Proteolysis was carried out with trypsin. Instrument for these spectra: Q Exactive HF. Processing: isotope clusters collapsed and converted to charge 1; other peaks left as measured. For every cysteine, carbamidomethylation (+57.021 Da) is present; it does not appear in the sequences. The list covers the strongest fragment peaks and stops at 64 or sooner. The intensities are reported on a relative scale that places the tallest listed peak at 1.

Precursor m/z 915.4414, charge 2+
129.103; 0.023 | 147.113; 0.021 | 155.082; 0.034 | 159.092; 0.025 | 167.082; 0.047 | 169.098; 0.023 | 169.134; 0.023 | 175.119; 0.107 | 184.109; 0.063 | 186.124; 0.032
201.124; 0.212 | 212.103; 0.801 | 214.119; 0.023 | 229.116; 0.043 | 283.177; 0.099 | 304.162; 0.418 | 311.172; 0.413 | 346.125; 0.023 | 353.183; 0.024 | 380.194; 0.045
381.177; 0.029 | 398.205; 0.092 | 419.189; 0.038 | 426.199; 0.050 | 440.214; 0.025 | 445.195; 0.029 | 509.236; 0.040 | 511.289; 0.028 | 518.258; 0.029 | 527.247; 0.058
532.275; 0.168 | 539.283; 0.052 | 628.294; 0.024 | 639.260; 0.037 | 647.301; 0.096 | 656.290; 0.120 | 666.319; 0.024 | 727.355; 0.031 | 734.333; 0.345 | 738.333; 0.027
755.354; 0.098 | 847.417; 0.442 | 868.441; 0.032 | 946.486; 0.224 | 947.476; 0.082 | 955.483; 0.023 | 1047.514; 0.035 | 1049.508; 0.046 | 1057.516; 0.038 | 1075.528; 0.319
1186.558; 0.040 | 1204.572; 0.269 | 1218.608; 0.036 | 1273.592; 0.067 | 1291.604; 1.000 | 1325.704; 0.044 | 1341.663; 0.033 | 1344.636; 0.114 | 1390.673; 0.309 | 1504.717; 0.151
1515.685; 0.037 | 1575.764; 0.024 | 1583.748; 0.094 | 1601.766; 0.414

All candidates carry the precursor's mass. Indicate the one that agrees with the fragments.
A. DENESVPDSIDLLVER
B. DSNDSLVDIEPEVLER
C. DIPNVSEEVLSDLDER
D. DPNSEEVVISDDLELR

Option C. The matched b and y ions number 2 for A, 2 for B, 18 for C and 2 for D.

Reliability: 0.99
Labelled peaks: 175.119 is y1, 304.162 is y2, 419.189 is y3, 532.275 is y4, 647.301 is y5, 734.333 is y6, 847.417 is y7, 946.486 is y8, 1075.528 is y9, 1204.572 is y10, 1291.604 is y11, 1390.673 is y12, 1504.717 is y13, 1601.766 is y14, 229.116 is b2, 440.214 is b4, 539.283 is b5, 755.354 is b7, 1057.516 is y9-H2O, 1186.558 is y10-H2O, 1273.592 is y11-H2O, 1583.748 is y14-H2O, 738.333 is b7-NH3, 201.124 is a2, 511.289 is a5, 184.109 is internal-PN-CO, 186.124 is internal-NV-CO, 212.103 is internal-PN, 214.119 is internal-NV, 311.172 is internal-PNV, 346.125 is internal-SEE, 398.205 is internal-PNVS, 445.195 is internal-VSEE, 527.247 is internal-PNVSE, 656.290 is internal-PNVSEE